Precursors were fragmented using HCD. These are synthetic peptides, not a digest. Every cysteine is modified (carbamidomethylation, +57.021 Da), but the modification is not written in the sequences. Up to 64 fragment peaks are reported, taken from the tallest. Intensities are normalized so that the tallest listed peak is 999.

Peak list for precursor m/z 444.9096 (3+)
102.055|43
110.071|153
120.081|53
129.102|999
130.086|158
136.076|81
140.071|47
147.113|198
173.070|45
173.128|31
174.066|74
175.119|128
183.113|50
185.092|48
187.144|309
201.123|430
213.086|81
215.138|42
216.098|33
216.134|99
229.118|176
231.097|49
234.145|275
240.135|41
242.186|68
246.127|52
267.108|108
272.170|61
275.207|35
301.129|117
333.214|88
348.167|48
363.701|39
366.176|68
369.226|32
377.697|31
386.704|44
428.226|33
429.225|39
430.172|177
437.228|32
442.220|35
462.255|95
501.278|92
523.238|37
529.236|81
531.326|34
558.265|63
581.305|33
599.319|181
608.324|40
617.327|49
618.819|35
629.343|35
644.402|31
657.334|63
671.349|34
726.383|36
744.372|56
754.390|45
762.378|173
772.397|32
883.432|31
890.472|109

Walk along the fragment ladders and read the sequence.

The 3+ precursor at m/z 444.9096 corresponds to a neutral mass of 1331.707 Da.

With water plus a proton (19.018) as the starting point, the y ladder from the C-terminus reads:
y1 147.113: +128.095 = K
y2 234.145: +87.032 = S
y3 333.214: +99.069 = V
y4 462.255: +129.041 = E
y5 599.319: +137.064 = H
y6 762.378: +163.059 = Y
y7 890.472: +128.094 = K
Last y ion to MH+: 442.24 = residues not identified by this step

From these steps alone: <gap 442.24>KYHEVSK.

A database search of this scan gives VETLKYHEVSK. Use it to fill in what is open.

VETL weighs 442.243, for the gap of 442.24.
Peptide mass: 1331.709 Da (calculated).

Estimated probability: 0.99
What each peak is: 102.055: E immonium, 110.071: H immonium, 129.102: y1-H2O, 130.086: y1-NH3, 136.076: Y immonium, 147.113: y1, 201.123: a2, 216.134: y2-H2O, 229.118: b2, 234.145: y2, 333.214: y3, 348.167: int(HEV-H2O), 366.176: int(HEV), 429.225: int(KYH), 430.172: int(YHE), 437.228: y7-NH3++, 462.255: y4, 558.265: int(KYHE), 581.305: y5-H2O, 599.319: y5, 608.324: y10-H2O++, 617.327: y10++, 744.372: y6-H2O, 762.378: y6, 890.472: y7